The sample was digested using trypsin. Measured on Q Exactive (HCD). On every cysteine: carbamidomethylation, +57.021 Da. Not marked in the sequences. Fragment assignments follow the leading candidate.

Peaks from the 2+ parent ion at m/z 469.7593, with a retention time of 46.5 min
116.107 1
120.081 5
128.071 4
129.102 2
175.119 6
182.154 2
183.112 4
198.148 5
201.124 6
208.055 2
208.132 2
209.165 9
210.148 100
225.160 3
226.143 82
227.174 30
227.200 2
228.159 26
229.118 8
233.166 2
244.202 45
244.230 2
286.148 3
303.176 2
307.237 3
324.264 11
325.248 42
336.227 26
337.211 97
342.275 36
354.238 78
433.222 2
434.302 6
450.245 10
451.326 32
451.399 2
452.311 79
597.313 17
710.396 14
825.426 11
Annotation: 175.119 [y1], 303.176 [y2], 450.245 [y3], 597.313 [y4], 710.396 [y5], 825.426 [y6], 229.118 [b2], 286.148 [y2-NH3], 433.222 [y3-NH3], 201.124 [a2], 120.081 [immonium F]
What it could be: {"LDIFFQR": "good"}
Mods: none
Precursor mass error: +2.0 ppm
Matched intensity: 10%
Bond coverage: 6 of 6
Observed mass: 937.504 Da
Order not shown by the fragments: none